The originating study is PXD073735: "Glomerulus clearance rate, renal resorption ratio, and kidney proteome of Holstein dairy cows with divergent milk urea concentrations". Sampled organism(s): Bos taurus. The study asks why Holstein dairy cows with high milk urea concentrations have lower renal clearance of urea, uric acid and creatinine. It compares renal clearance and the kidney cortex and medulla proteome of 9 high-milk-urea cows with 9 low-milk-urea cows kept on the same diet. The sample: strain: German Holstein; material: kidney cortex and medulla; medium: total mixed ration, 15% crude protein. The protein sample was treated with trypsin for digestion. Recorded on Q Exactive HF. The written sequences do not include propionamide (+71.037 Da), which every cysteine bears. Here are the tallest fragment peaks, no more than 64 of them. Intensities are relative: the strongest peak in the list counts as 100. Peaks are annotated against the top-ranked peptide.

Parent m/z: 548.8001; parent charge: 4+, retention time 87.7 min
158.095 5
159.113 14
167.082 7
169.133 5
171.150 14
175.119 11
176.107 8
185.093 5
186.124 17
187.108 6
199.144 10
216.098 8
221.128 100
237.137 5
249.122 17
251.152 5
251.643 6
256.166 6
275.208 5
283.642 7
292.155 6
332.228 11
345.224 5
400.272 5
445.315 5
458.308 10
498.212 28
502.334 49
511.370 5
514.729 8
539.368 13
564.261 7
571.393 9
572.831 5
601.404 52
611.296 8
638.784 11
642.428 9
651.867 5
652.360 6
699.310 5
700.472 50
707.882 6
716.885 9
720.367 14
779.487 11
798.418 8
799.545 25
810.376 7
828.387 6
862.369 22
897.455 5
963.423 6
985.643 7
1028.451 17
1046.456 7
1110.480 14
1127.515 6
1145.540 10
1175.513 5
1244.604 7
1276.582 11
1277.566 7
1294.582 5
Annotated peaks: 275.208 y2+ | 332.228 y3+ | 445.315 y4+ | 502.334 y5+ | 601.404 y6+ | 700.472 y7+ | 799.545 y8+ | 400.272 y8++ | 985.643 y10+ | 249.122 b2+ | 963.423 b8+ | 1110.480 b9+ | 1294.582 b11+ | 1276.582 b11-H2O+ | 638.784 b11-H2O++ | 221.128 a2+ | 159.113 int SV-CO | 167.082 int PS-H2O | 171.150 int VV-CO | 185.093 int PS | 186.124 int GK | 187.108 int SV | 199.144 int VV | 251.152 int LH | 256.166 int VVG
Best candidate: TFYGLHEDFPSVVVVGLGKK, 99%
Modifications: none
Molecular formula: C104H158N24O28
Intensity explained: 58%
Bond coverage: 12 of 19
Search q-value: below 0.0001
Measured neutral mass: 2191.171 Da
Order not fixed by the main ion series: T1-F2, Y3-D8